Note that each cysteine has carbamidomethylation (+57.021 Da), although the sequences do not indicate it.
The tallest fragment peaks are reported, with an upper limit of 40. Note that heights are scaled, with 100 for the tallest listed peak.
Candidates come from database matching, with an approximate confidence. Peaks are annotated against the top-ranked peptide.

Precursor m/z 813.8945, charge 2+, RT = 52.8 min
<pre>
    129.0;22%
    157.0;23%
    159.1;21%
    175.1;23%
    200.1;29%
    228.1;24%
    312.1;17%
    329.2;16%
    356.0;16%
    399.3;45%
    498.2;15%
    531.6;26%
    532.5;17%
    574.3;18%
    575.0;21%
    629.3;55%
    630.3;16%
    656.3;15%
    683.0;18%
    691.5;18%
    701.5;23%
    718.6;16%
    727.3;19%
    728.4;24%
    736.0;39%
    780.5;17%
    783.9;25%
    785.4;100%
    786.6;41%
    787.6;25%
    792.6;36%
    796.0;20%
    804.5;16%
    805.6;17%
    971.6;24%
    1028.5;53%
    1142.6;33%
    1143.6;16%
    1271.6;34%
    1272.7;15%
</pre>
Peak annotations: 175.1 is y1; 312.1 is y2; 399.3 is y3; 498.2 is y4; 629.3 is y5; 728.4 is y6; 785.4 is y7; 971.6 is y8; 1028.5 is y9; 1142.6 is y10; 1271.6 is y11; 736.0 is y13^2+; 157.0 is b1; 228.1 is b2; 656.3 is b6; 691.5 is y12-H2O^2+; 129.0 is a1; 200.1 is a2; 159.1 is Imm-W; 630.3 is y5 isotope; 786.6 is y7 isotope; 1143.6 is y10 isotope; 1272.7 is y11 isotope
First choice: [+43.0058]-LAQENGWGVMVSHR (0.85)
Modified residues: carbamylation on the N-terminus | Elemental formula: C69H107N23O21S | Error: +0.7 ppm | Explained intensity: 67% | Source protein: Gamma-enolase (Eno2, P17183) | Taxon: Mus musculus | Residues the ladder does not order: none

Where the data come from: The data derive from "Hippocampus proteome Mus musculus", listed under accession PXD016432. In terms of species, the sample is from Mus musculus. The proteins had been digested by trypsin. Measured on Orbitrap Fusion ETD (HCD). Fragments were measured at unit resolution, so match them within 0.5 m/z.